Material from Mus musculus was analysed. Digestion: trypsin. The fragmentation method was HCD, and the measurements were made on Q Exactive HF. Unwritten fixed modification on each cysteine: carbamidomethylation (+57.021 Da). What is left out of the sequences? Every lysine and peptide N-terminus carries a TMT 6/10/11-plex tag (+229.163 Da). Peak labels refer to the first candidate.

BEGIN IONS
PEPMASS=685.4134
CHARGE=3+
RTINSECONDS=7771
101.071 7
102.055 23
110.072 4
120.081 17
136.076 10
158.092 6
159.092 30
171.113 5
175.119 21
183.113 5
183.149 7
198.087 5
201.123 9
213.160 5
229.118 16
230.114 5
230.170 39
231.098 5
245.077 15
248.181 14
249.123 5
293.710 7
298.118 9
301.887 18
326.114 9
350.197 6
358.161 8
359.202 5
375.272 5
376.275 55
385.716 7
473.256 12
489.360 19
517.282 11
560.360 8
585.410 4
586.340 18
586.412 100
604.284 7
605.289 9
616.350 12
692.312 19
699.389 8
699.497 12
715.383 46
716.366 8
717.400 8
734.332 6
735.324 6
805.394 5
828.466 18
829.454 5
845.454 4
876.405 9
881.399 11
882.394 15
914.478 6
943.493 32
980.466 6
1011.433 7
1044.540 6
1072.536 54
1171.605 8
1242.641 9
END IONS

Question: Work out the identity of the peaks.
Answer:
y1 376.275
y2 489.360
y3 586.412
y3++ 293.710
y4 699.497
b2 473.256
b3 586.340
b4 715.383
b5 828.466
b6 943.493
b7 1072.536
b8 1171.605
b9 1242.641
a7 1044.540
internal VA 171.113
internal LN[+0.9840]-CO 201.123
internal LN[+0.9840] 229.118
internal N[+0.9840]E 245.077
internal ELN[+0.9840] 358.161
Imm-E 102.055
tag ion 230.170

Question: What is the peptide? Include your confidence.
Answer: NELELN[+0.9840]EVALLPLK
ID confidence: very high, 99%
Next best: none

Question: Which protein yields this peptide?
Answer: Coiled-coil domain-containing protein 141 (Ccdc141, E9Q8Q6), residues 526 to 539.